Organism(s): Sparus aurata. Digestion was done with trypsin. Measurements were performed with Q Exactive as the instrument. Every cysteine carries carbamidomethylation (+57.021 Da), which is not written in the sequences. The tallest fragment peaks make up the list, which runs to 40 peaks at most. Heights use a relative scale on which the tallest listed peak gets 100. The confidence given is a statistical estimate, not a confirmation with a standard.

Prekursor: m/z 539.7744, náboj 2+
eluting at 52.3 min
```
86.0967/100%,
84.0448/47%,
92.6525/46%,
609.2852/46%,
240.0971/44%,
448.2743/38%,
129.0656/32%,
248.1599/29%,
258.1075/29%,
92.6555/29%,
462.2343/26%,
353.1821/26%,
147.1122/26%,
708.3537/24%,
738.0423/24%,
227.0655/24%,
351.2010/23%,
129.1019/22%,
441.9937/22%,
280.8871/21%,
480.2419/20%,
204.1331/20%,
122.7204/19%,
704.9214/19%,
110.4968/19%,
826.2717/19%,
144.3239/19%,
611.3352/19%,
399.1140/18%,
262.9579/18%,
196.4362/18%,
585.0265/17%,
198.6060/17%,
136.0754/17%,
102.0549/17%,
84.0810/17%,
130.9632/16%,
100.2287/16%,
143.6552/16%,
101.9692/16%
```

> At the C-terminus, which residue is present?
K, that is, lysine.

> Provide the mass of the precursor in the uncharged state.
The neutral mass is 1077.534 Da, from (m/z − 1.00728) × 2.

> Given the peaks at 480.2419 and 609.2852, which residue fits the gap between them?
A gap of 129.0433 fits glutamate (E), residue mass 129.0426.

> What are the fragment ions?
y1 +K: 147.1122
y2 +G: 204.1331
y3 +F: 351.2010
y4 +E: 480.2419
y5 +E: 609.2852
y6 +V: 708.3537
b2 +EQ: 258.1075
y1-H2O: 129.1019
y4-H2O: 462.2343
b2-H2O: 240.0971
b3-H2O: 353.1821
a1: 102.0549
Imm-E-H2O: 84.0448
Imm-K-NH3: 84.0810
Imm-L/I: 86.0967

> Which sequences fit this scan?
EQIVEEFGK
Conf.: 99%